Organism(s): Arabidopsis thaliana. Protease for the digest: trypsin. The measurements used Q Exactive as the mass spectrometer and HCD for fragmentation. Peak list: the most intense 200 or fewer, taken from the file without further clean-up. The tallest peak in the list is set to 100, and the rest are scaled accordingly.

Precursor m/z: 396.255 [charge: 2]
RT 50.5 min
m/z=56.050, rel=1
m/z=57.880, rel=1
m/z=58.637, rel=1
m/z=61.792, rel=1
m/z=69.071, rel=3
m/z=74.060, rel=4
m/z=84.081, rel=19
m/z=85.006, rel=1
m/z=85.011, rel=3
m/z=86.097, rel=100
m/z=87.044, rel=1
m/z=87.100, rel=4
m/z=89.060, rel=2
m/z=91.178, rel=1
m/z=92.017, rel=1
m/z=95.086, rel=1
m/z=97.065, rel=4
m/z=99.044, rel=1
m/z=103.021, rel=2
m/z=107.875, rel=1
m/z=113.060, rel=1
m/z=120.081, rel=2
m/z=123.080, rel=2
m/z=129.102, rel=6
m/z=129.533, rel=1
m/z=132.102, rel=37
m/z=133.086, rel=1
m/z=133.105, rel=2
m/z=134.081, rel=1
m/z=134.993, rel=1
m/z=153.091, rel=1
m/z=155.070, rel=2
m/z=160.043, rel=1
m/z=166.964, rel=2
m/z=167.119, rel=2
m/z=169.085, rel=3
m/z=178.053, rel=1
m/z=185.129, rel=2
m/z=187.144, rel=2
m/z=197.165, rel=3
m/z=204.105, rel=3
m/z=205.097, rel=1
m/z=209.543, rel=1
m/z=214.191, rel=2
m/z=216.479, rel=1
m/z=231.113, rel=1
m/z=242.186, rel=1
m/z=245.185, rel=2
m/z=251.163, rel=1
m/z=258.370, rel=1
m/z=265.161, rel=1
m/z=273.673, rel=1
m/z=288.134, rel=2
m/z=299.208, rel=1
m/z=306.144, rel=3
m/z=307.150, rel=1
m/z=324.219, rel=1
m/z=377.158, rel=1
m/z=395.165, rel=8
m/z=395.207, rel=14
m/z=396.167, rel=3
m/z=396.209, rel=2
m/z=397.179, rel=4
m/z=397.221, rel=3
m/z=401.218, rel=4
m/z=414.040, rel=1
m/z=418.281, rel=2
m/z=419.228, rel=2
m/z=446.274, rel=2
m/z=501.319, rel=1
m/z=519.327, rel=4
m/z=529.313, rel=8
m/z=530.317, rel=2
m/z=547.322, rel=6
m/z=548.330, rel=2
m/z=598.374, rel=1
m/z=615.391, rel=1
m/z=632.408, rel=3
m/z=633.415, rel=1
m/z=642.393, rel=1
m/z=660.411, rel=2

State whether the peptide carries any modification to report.
The answer is no.

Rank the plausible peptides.
KLGFTII
Assignment confidence: probable

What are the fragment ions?
74.060  immonium T
84.081  immonium K-NH3
86.097  immonium L/I
87.100  immonium L/I M+1
120.081  immonium F
132.102  y1
133.105  y1 M+1
205.097  int GF
214.191  a2
242.186  b2
245.185  y2
265.161  b5-H2O^2
288.134  int GFT-H2O
299.208  b3
306.144  int GFT
307.150  int GFT M+1
418.281  a4
419.228  int LGFT
446.274  b4
519.327  a5
529.313  b5-H2O
530.317  b5-H2O M+1
547.322  b5
548.330  b5 M+1
632.408  a6
633.415  a6 M+1
642.393  b6-H2O
660.411  b6

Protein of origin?
(thale cress) hypothetical protein (AT9943_LOCUS17021, A0A7G2F1H0), residues 161 to 167 (other genes whose proteins hold it: 6).